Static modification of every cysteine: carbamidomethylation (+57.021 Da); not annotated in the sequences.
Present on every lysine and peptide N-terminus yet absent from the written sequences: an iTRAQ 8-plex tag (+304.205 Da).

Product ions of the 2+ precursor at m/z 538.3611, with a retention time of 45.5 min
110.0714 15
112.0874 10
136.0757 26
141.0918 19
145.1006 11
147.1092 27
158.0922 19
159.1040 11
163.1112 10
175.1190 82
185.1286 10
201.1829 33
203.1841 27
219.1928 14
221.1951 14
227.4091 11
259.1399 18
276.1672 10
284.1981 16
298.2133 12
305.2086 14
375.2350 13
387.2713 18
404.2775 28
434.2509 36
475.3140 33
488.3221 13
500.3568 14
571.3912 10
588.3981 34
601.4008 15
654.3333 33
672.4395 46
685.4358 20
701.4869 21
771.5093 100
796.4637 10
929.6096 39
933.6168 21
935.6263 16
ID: VALLVTR (99%)
PTMs: only the fixed ones | Precursor error: +0.8 ppm | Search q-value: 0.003 | Protein match: 5-oxoprolinase, ATP-hydrolysing (OPLAH, A0A452EWT7) | Protein positions: 96-102 | Organism: Capra hircus | Order not fixed by the main ion series: none
Matched peaks: {"y1": 175.1190, "y2": 276.1672, "y3": 375.2350, "y4": 488.3221, "y5": 601.4008, "y6": 672.4395, "b1": 404.2775, "b2": 475.3140, "b3": 588.3981, "b4": 701.4869, "y1-NH3": 158.0922, "y2-NH3": 259.1399, "int. ALL": 298.2133, "imm R-NH3": 112.0874}

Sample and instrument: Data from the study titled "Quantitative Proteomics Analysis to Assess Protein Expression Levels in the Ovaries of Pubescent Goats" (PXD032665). Sample: Capra hircus. Recorded for this sample: strain: Anhui white goat; material: ovary; itraq mix: prepubertal and pubertal ovaries. Proteins were cut into peptides with trypsin. Spectrometer: Q Exactive HF.